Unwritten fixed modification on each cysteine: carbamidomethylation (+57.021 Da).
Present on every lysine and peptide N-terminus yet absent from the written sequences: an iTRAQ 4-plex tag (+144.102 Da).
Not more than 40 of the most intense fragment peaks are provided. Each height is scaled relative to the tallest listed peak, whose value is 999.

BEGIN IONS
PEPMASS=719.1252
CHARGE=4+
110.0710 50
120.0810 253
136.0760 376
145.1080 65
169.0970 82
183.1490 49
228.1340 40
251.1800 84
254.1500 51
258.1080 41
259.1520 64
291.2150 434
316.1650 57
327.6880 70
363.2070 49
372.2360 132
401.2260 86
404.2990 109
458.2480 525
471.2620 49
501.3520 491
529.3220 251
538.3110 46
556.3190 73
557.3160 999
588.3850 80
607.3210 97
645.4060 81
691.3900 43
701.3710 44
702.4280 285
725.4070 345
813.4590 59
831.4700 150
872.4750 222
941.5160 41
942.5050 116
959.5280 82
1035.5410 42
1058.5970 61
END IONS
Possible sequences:
  AGGAGVPAFYTSTGYGTLVQEGGSPIK	99%
Elemental formula: C124[13C]6H201N31[15N]2O40
Theoretical neutral mass: 2872.4851 Da
Error: -4.6 ppm
Residues whose order the peaks leave open: A1-A4, P7-A8, T11-L18
Fragment assignments:
- Imm-F, 120.0810
- Imm-Y, 136.0760
- cleaved tag, 145.1080
- int(PA), 169.0970
- int(VQ), 228.1340
- y(3)^2, 251.1800
- int(GVP), 254.1500
- int(QE), 258.1080
- y(1), 291.2150
- int(PAF), 316.1650
- b(4), 401.2260
- y(2), 404.2990
- b(5), 458.2480
- y(8)-H2O^2, 471.2620
- y(3), 501.3520
- a(6), 529.3220
- b(6), 557.3160
- y(4), 588.3850
- y(5), 645.4060
- y(6), 702.4280
- b(8), 725.4070
- y(7)-H2O, 813.4590
- y(7), 831.4700
- b(9), 872.4750
- y(8)-H2O, 941.5160
- y(8)-NH3, 942.5050
- y(8), 959.5280
- b(10), 1035.5410
- y(9), 1058.5970

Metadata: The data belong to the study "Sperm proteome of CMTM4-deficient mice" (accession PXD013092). The sample was taken from Mus musculus. Digestion protease: trypsin. Spectra were acquired on Q Exactive.